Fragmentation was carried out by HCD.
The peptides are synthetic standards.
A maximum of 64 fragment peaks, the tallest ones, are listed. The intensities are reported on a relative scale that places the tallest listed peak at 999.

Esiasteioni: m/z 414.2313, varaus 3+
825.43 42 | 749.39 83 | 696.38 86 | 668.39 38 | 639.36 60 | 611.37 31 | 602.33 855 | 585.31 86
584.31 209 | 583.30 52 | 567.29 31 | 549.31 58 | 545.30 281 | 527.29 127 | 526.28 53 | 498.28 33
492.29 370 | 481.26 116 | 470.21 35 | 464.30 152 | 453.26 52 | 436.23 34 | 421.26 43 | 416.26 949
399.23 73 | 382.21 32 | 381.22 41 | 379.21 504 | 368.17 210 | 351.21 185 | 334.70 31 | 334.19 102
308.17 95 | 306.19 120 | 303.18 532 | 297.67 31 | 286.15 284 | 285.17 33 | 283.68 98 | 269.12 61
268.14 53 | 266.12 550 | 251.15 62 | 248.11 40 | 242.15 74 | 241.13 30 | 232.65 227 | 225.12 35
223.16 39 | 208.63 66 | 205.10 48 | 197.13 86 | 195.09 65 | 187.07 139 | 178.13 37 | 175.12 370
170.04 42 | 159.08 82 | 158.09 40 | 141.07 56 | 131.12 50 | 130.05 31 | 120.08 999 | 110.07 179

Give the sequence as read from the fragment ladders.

Neutral mass 1239.672 Da (precursor m/z 414.2313, 3+).

y ions read from the C-terminal end; the starting point is water plus a proton (19.018):
y1 175.12: +156.10 = R
y2 303.18: +128.06 = Q
y3 416.26: +113.08 = L/I
y4 545.30: +129.04 = E
y5 602.33: +57.03 = G
y6 749.39: +147.06 = F
Last y ion to whole peptide (MH+): 491.29 = an open gap

b-ion ladder, read starting at the N-terminus, from a single proton (1.007):
b ion 266.12: +265.11 = tentatively H + Q, order unknown
b ion 379.21: +113.09 = L/I
b ion 492.29: +113.08 = L/I
b ion 639.36: +147.07 = F
b ion 696.38: +57.02 = G
b ion 825.43: +129.05 = E
The gap from the last b ion to the whole peptide (MH+, less water) is 397.24, which corresponds to an open gap

That gives {265.11}LLFGELQR; these steps do not settle the rest. Mass does not tell L from I, so L stands for either.

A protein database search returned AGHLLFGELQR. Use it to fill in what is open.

265.11 = AGH (calculated 265.117)
Its calculated mass is 1239.672 Da, and the precursor gives 1239.672.

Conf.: very strong, 99%
Identified fragments: 110.07 = imm. H, 120.08 = imm. F, 158.09 = y1-NH3, 159.08 = int GE-CO, 175.12 = y1, 187.07 = int GE, 195.09 = int GH, 205.10 = int FG, 208.63 = y3++, 223.16 = int HL-CO, 242.15 = int LQ, 248.11 = b3-H2O, 251.15 = int HL, 266.12 = b3, 285.17 = y2-H2O, 286.15 = y2-NH3, 303.18 = y2, 308.17 = int GHL, 351.21 = a4, 379.21 = b4, 399.23 = y3-NH3, 416.26 = y3, 421.26 = int GHLL, 464.30 = a5, 492.29 = b5, 527.29 = y4-H2O, 545.30 = y4, 584.31 = y5-H2O, 602.33 = y5, 611.37 = a6, 639.36 = b6, 668.39 = a7, 696.38 = b7, 749.39 = y6, 825.43 = b8